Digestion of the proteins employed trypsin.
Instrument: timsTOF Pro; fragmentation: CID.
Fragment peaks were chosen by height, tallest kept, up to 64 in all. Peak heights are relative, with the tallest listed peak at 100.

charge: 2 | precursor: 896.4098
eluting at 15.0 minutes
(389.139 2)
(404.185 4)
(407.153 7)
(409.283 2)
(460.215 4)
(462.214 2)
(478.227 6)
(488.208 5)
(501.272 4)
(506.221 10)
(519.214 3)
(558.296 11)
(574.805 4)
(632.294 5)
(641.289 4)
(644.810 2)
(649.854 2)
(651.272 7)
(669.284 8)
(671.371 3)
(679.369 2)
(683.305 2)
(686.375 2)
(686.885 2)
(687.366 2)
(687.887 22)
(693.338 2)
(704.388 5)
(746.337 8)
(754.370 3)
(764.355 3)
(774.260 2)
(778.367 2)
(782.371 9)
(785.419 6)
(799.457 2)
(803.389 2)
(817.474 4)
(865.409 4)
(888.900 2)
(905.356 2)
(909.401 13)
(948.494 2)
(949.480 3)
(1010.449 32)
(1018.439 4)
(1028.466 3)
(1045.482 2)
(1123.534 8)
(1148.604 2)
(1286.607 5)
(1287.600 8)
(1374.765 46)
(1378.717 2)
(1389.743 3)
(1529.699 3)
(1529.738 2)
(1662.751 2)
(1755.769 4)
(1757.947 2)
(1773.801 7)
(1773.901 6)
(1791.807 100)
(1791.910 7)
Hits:
#1 EGYGVYLTYNLDGGDR (0.99)
Calculated monoisotopic mass: 1790.8111 Da
Measured neutral mass: 1790.805 Da
Peak annotations: 404.185 [y4], 519.214 [y5 +D], 632.294 [y6 +L], 746.337 [y7 +N], 909.401 [y8 +Y], 1010.449 [y9 +T], 1123.534 [y10 +L], 1286.607 [y11 +Y], 693.338 [y12(2+) +V], 1662.751 [y15 +GYG], 407.153 [b4], 506.221 [b5 +V], 669.284 [b6 +Y], 782.371 [b7 +L], 389.139 [b4-18], 488.208 [b5-18], 651.272 [b6-18], 764.355 [b7-18], 865.409 [b8-18], 1028.466 [b9-18], 478.227 [a5], 641.289 [a6], 754.370 [a7], 1791.807 [precursor]